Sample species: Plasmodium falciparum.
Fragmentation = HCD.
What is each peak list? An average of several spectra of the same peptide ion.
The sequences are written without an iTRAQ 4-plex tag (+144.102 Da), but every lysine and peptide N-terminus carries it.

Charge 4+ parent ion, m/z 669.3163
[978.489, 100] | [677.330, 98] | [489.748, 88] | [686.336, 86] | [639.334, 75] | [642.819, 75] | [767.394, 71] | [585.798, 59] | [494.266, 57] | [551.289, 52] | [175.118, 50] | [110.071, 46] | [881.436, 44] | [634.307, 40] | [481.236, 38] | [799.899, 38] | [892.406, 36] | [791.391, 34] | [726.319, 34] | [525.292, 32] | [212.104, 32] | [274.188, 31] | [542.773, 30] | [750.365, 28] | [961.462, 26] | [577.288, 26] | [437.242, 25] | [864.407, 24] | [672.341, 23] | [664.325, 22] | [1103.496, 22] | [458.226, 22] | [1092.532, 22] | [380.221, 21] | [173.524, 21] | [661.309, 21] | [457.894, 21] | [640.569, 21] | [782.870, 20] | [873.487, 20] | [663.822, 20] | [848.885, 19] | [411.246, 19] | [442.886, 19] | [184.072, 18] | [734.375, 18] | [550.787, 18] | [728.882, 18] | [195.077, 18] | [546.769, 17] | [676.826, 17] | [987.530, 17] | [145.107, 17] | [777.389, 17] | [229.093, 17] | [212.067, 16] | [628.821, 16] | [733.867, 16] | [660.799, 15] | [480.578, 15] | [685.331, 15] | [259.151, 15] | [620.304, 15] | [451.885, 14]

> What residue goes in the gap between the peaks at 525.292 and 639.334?
The residue mass of asparagine (N) is 114.043, which matches the gap of 114.042.

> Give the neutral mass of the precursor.
2673.236 Da, from (m/z − 1.00728) × 4.

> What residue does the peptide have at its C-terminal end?
Arginine, R.

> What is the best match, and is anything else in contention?
NKNNNNNS[Phospho]NSINPNQNNHVR
Conf.: high, 90%
Could also be: NKNNNNNSNS[Phospho]INPNQNNHVR - very low, 10%
The site of the modification is ambiguous.

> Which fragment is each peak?
imm(H) (110.071); cleaved tag (145.107); y1 (175.118); NP internal (212.104); NN internal (229.093); b1 (259.151); y2 (274.188); b4^2 (380.221); y3 (411.246); b5^2 (437.242); y8-NH3^2 (481.236); y8^2 (489.748); b6^2 (494.266); y4 (525.292); b7-NH3^2 (542.773); y9^2 (546.769); b7^2 (551.289); b8-H3PO4^2 (585.798); y5 (639.334); b9-H3PO4^2 (642.819); b10-H3PO4^2 (686.336); b10-H2O^2 (726.319); y6-NH3 (750.365); y6 (767.394); b11-H2O^2 (782.870); b12-H3PO4^2 (799.899); b12^2 (848.885); y7-NH3 (864.407); b5 (873.487); y7 (881.436); y8-NH3 (961.462); y8 (978.489); b6 (987.530); y9 (1092.532)

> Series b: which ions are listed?
b1, b4, b5, b6, b7 and b12.

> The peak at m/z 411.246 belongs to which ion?
The ion y3 gives the peak at m/z 411.246; it corresponds to the last 3 residues (HVR), charge 1+.

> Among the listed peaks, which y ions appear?
y1, y2, y3, y4, y5, y6, y7, y8 and y9.